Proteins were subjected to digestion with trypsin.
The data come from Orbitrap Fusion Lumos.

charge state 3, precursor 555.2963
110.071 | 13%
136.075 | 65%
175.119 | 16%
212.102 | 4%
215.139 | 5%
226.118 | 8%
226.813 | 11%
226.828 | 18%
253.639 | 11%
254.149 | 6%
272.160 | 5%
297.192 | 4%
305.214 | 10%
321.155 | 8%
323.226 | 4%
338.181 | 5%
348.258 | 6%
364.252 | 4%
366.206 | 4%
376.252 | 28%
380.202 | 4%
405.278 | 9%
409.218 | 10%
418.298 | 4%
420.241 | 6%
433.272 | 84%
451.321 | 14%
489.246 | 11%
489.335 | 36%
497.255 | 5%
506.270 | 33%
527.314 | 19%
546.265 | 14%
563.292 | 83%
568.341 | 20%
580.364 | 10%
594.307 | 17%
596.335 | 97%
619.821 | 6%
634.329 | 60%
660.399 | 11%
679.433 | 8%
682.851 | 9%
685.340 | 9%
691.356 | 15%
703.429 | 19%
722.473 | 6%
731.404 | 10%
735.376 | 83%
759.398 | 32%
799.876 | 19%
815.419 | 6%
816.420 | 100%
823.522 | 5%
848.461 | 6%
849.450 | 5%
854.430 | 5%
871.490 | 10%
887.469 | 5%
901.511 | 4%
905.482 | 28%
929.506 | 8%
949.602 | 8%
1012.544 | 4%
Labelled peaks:
ion	m/z
y1 +R	175.119
y2 +Y	338.181
y3 +A	409.218
y4 +P	506.270
y4^2	253.639
y5 +G	563.292
y6 +A	634.329
y7 +T	735.376
y8 +I	848.461
y9 +G	905.482
b1 +(tmtpro)-Q	433.272
b2 +Y	596.335
b3 +Y	759.398
b4 +G	816.420
b5 +I	929.506
y2-NH3	321.155
y4-NH3	489.246
y5-NH3	546.265
y9-H2O	887.469
b6-H2O	1012.544
a1	405.278
a2	568.341
a3	731.404
a5	901.511
internal-IT	215.139
internal-AGP	226.118
internal-GIT-H2O	254.149
internal-GIT	272.160
imm. Y	136.075
intact tag	305.214
Possible peptides:
1. (tmtpro)-QYYGITAGPAYR - 0.85
2. (tmtpro)-QYYGLTAGPAYR - 0.10
These differ only by I and L, which have the same mass.
Molecular formula: C71[13C]7H115N17[15N]2O21 | Precursor mass error: -1.2 ppm | Intensity explained: 70% | Measured neutral mass: 1662.867 Da